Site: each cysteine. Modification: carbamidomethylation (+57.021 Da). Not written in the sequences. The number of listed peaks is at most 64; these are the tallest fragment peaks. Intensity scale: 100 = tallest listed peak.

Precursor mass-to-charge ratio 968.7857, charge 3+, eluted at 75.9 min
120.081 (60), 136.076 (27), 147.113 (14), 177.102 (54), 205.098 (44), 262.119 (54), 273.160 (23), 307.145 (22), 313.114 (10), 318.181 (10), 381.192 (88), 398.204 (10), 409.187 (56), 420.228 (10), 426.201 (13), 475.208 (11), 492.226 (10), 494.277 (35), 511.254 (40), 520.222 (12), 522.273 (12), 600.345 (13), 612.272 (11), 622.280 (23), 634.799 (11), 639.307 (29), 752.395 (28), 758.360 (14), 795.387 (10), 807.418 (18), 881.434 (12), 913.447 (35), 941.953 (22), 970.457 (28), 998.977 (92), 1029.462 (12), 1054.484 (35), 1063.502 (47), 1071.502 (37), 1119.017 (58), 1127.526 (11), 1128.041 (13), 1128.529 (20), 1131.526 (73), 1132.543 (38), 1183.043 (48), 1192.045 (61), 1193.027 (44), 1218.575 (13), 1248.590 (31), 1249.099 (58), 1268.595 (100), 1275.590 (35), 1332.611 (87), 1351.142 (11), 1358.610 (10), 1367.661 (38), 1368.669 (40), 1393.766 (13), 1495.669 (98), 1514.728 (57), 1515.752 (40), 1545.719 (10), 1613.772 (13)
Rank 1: GFGFIEQEGGGPDVFVHYSEIQGSGYK
Match confidence: high, 99%
Formula: C133H186N32O42; Calculated mass: 2903.3402 Da; Mass error: -1.7 ppm; Matched intensity: 68%; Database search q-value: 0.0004; Stretches of unproven order: G1-F2, P12-V14, Y18-S19, G23-Y26
Matched peaks: 120.08 is immonium F, 136.08 is immonium Y, 147.11 is y(1), 177.10 is a(2), 205.10 is b(2), 262.12 is b(3), 318.18 is GFI internal, 381.19 is a(4), 409.19 is b(4), 494.28 is a(5), 511.25 is y(5), 522.27 is b(5), 622.28 is y(6)-NH3, 634.80 is y(11)(2+), 639.31 is y(6), 752.40 is y(7), 881.43 is y(8), 913.45 is y(16)(2+), 941.95 is y(17)(2+), 970.46 is y(18)(2+), 998.98 is y(19)(2+), 1054.48 is y(20)-H2O(2+), 1063.50 is y(20)(2+), 1119.02 is y(21)-NH3(2+), 1127.53 is y(21)(2+), 1131.53 is y(10), 1183.04 is y(22)-H2O(2+), 1192.05 is y(22)(2+), 1248.59 is y(23)(2+), 1249.10 is y(23)(2+) 13C, 1268.60 is y(11), 1367.66 is y(12), 1368.67 is y(12) 13C, 1514.73 is y(13)

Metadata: Digestion protease: trypsin. Acquired on Q Exactive with HCD.